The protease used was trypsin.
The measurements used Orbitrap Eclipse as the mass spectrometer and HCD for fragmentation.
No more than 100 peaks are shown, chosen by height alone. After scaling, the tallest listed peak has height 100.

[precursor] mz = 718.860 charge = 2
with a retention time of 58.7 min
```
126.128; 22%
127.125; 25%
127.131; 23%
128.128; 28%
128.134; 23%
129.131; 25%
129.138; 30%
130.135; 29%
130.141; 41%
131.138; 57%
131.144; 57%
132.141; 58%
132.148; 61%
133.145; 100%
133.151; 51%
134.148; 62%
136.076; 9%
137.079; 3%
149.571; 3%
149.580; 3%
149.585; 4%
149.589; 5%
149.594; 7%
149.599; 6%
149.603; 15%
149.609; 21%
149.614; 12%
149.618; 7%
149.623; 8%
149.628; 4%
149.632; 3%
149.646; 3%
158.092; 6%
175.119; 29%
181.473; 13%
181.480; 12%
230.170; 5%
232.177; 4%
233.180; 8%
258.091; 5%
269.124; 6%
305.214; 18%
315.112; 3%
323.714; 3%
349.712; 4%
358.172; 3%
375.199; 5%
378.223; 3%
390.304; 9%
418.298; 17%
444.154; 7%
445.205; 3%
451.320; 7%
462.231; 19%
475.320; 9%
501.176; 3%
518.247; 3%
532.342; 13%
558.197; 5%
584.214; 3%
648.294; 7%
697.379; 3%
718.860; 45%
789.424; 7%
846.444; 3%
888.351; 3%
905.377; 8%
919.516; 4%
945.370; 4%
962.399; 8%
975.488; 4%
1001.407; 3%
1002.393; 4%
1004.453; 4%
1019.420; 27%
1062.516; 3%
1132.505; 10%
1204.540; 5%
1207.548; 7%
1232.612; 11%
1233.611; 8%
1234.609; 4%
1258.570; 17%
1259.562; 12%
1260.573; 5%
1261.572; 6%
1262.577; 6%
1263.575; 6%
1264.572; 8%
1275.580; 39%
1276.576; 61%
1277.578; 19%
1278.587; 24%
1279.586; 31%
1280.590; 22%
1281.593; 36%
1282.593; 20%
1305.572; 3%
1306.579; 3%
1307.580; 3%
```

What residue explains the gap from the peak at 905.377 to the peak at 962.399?
The residue matching the gap of 57.022 is glycine (G), residue mass 57.021.

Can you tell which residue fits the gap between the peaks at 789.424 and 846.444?
Here the gap is 57.020, a match for glycine (G) with its residue mass of 57.021.

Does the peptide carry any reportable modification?
Yes (a TMTpro tag on the N-terminus and carbamidomethylation on C5).

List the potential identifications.
1. (tmtpro)-LGGPC(cam)GESAER: 0.99

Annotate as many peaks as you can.
reporter at 133.145, reporter at 134.148, reporter at 132.148, reporter at 132.141, reporter at 131.144, reporter at 131.138, reporter at 133.151, precursor++ at 718.860, reporter at 130.141, reporter at 129.138, y(1)+ at 175.119, reporter at 130.135, reporter at 128.128, y(10)+ at 1019.420, reporter at 127.125, reporter at 129.131, reporter at 127.131, reporter at 128.134, reporter at 126.128, y(4)+ at 462.231, intact tag at 305.214, b(1)+ at 418.298, b(3)+ at 532.342, a(1)+ at 390.304, b(2)+ at 475.320, y(8)+ at 905.377, y(9)+ at 962.399, b(5)+ at 789.424, internal-PC(cam)GE at 444.154, y(6)+ at 648.294, y(1)-NH3+ at 158.092, y(3)+ at 375.199, b(7)+ at 975.488, y(10)-NH3+ at 1002.393, y(9)-NH3+ at 945.370, y(8)-NH3+ at 888.351, b(6)+ at 846.444, internal-GPC(cam) at 315.112, b(8)+ at 1062.516, y(4)-NH3+ at 445.205, y(10)-H2O+ at 1001.407, y(3)-NH3+ at 358.172

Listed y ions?
y1, y3, y4, y6, y8, y9 and y10.

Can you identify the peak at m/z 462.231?
mz=462.231; ion=y(4)+; description=the last 4 residues (SAER), charge 1+

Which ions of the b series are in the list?
b1, b2, b3, b5, b6, b7 and b8.

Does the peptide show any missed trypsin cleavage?
No site was missed.